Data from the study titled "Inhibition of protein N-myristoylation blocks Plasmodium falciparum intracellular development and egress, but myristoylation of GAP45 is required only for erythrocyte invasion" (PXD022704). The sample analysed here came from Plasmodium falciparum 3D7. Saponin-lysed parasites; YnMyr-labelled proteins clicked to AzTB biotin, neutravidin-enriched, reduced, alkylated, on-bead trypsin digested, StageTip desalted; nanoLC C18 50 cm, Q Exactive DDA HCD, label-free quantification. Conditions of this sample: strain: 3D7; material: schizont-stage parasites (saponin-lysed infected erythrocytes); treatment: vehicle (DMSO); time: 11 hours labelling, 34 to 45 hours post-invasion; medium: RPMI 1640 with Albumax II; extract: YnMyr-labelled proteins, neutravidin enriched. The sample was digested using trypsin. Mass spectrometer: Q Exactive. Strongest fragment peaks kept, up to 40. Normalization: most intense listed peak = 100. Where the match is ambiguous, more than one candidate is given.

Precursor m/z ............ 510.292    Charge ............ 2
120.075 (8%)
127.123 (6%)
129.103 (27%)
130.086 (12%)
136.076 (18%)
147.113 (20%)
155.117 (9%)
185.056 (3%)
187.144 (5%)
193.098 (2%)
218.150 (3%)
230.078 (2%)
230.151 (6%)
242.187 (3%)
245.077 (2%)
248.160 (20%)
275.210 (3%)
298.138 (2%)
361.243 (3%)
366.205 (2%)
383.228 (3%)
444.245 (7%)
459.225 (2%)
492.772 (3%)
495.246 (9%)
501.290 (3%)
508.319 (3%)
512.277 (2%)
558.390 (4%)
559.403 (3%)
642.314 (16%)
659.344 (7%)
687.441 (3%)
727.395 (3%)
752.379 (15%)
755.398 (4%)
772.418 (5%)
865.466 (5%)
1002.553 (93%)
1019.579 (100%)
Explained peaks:
y1+	147.113
y2+	248.160
y3+	361.243
y4+	508.319
y6+	752.379
y7+	865.466
b1+	155.117
b3+	383.228
b4+	512.277
b5+	659.344
b6+	772.418
y1-H2O+	129.103
y1-NH3+	130.086
y2-H2O+	230.151
b3-NH3+	366.205
b4-NH3+	495.246
b5-NH3+	642.314
b6-NH3+	755.398
a1+	127.123
parent-H2O++	501.290
parent+	1019.579
Top candidate: [Delta:H(2)C(2)]-KLDEFLTK (probable)
Calculated monoisotopic mass: 1018.5699 Da
Share of listed intensity explained: 62%
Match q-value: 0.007
Neutral mass: 1018.569 Da
Order not fixed by the main ion series: none